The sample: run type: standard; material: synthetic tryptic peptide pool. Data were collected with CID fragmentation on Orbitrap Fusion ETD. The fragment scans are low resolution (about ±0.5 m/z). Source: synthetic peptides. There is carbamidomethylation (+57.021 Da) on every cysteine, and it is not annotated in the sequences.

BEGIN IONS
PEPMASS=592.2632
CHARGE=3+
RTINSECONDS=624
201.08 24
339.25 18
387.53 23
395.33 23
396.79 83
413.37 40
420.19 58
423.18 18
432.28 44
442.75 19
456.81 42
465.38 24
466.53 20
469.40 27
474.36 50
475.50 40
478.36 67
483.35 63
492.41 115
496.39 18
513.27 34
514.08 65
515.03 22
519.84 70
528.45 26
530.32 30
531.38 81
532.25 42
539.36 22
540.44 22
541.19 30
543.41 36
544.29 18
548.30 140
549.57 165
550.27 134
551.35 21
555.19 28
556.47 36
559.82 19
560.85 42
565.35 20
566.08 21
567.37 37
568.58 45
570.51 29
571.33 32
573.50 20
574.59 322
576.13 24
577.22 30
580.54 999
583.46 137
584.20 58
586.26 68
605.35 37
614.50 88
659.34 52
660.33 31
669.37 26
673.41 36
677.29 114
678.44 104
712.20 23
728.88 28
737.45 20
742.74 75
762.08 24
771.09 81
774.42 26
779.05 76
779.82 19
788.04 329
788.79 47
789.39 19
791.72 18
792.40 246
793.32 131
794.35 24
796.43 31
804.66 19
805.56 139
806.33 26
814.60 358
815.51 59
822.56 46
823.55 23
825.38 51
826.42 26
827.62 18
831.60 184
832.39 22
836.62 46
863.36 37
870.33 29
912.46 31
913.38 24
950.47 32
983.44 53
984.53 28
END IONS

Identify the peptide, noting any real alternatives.
LSTQHEESADEQKGSE
Reliability: secure

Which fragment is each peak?
  420.19 y4
  548.30 y5
  677.29 y6
  792.40 y7
  396.79 y7(2+)
  863.36 y8
  950.47 y9
  788.04 y14(2+)
  831.60 y15(2+)
  201.08 b2
  567.37 b5
  825.38 b7
  912.46 b8
  983.44 b9
  492.41 b9(2+)
  549.57 b10(2+)
  614.50 b11(2+)
  771.09 b14(2+)
  814.60 b15(2+)
  805.56 b15-18(2+)
  531.38 y10-18(2+) or y5-17
  793.32 y7+i
  826.42 b7+i
  984.53 b9+i

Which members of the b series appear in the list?
b2, b5, b7, b8, b9, b10, b11, b14 and b15.

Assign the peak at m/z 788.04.
m/z 788.04, ion y14(2+), the last 14 residues (TQHEESADEQKGSE), charge 2+.